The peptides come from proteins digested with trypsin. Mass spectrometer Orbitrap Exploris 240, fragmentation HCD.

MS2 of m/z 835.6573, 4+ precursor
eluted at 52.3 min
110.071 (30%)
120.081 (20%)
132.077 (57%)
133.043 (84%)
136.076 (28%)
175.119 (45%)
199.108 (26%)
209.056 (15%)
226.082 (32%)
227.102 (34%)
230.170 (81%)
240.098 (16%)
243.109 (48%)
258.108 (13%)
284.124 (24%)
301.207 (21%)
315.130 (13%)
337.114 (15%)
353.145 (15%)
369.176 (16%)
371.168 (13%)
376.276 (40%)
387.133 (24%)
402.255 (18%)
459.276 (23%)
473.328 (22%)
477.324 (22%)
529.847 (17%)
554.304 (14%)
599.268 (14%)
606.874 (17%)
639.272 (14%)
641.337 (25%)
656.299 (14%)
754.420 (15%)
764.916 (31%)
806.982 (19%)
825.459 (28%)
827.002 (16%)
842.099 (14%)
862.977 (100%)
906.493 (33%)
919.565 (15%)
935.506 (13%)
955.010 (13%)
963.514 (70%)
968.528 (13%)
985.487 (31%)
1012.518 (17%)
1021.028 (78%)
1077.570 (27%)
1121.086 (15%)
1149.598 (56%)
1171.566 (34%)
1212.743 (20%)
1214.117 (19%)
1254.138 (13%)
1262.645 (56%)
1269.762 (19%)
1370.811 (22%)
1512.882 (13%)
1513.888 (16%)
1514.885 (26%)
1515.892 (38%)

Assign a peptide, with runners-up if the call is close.
NQQEGVC(cam)PEGSIDNSPVK(tmt)WC(cam)ALSHLER (99%)

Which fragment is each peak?
110.07: immonium H
133.04: immonium C(cam)
175.12: y1
199.11: int(PE-CO)
226.08: b2-NH3
227.10: int(PE)
230.17: cleaved tag
240.10: int(QE-H2O)
243.11: b2
258.11: int(QE)
284.12: int(PEG)
315.13: int(QEG)
371.17: b3
387.13: int(C(cam)PE)
554.30: y4
599.27: int(PEGSID)
639.27: b6-NH3
641.34: y5
656.30: b6
754.42: y6
764.92: y10(2+)
825.46: y7
842.10: y20(3+)
862.98: y12(2+)
906.49: y13(2+)
955.01: y14-NH3(2+)
963.51: y14(2+)
985.49: y8
1012.52: y15-NH3(2+)
1021.03: y15(2+)
1077.57: y16(2+)
1121.09: y17(2+)
1149.60: y18(2+)
1171.57: y9
1214.12: y19(2+)
1254.14: y20-NH3(2+)
1262.65: y20(2+)